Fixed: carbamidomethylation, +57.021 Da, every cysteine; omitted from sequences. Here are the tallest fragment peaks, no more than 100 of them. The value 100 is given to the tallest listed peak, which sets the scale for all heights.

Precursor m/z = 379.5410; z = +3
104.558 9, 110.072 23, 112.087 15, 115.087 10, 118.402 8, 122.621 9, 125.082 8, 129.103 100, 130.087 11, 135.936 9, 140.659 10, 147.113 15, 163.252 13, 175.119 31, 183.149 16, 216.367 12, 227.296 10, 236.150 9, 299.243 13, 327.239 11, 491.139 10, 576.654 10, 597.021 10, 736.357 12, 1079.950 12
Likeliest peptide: unidentified
Measured neutral mass: 1135.601 Da

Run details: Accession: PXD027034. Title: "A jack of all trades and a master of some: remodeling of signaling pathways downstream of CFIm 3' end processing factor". Origin (species): Homo sapiens. Recorded for this sample: material: cultured cells (cell line). Analysis was carried out on Q Exactive HF.